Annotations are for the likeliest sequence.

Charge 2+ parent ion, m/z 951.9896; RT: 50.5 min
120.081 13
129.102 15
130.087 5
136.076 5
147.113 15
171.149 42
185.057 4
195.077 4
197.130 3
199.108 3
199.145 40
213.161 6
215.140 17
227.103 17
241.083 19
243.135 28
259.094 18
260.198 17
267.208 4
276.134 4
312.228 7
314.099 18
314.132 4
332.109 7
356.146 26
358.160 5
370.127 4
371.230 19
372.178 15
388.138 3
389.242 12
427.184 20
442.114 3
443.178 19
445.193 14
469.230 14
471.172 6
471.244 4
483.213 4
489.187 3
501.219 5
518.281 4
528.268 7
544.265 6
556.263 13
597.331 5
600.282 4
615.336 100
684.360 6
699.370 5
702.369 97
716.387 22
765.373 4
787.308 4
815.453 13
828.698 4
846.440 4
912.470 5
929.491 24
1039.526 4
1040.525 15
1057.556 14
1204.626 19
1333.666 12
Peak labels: y1 +K 147.113, y2 +L 260.198, y3 +E 389.242, y4 +E 518.281, y5 +P 615.336, y6 +S 702.369, y7 +I 815.453, y8 +N 929.491, y9 +Q 1057.556, y10 +F 1204.626, y11 +E 1333.666, b2 +VV 199.145, b3 +L 312.228, y1-H2O 129.102, y1-NH3 130.087, y3-H2O 371.230, y5-H2O 597.331, y6-H2O 684.360, y8-NH3 912.470, y9-NH3 1040.525, a2 171.149, internal PE-CO 199.108, internal VL 213.161, internal LE-CO 215.140, internal PE 227.103, internal EE-H2O 241.083, internal LE 243.135, internal EE 259.094, internal FQ 276.134, internal PEE 356.146, internal EEE-H2O 370.127, internal LEE 372.178, internal EEE 388.138, internal SPEE 443.178, internal PEEL 469.230, internal VLEE 471.244, internal LEEE 501.219, Imm-F 120.081
Proposed sequence: VVLEEEFQNISPEELK
Confidence: almost certain
Modified residues: none
Error: +1.3 ppm
Share of listed intensity explained: 79%
Protein match: Glia maturation factor gamma (GMFG, O60234)
Protein positions: 43-58
Organism: Homo sapiens
Stretches of unproven order: none

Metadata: Sample source (organism): Homo sapiens. The fragments were produced by HCD.